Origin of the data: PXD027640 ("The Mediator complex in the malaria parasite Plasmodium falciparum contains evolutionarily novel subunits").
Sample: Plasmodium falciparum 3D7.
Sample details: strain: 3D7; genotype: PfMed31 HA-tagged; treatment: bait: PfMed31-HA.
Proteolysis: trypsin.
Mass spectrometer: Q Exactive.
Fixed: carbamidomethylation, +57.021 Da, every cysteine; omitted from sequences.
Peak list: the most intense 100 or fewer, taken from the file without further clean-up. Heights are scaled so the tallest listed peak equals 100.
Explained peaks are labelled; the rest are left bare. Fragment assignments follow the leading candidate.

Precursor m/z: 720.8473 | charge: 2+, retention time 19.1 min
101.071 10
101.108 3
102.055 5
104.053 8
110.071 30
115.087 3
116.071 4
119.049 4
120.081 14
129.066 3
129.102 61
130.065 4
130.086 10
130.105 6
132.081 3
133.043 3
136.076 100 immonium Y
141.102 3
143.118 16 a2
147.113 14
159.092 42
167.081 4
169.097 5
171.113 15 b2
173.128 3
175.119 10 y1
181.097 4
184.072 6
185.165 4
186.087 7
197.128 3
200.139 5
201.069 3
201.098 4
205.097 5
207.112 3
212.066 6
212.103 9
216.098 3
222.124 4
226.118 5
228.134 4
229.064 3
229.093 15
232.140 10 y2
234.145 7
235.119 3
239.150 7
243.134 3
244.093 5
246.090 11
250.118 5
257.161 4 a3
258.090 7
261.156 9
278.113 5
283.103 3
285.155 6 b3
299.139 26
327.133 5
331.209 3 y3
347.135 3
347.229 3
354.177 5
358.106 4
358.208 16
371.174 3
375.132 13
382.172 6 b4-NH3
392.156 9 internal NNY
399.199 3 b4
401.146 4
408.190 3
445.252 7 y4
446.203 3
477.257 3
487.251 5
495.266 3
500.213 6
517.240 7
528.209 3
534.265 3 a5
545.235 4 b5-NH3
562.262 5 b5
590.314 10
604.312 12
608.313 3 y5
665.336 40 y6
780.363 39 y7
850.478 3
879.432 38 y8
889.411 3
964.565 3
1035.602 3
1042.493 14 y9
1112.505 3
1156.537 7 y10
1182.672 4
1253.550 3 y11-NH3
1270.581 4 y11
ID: VANNYVDGYNVGR
Confidence in the match: high, 99%
Modified residues: none; Formula: C62H93N19O21; Error: +0.5 ppm; Intensity explained: 38%; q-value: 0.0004; Source protein: ABC transporter I family member 1, putative (PF3D7_0319700, O97278); Residues: 1270-1282; Organism: Plasmodium falciparum; Residues the ladder does not order: V1-A2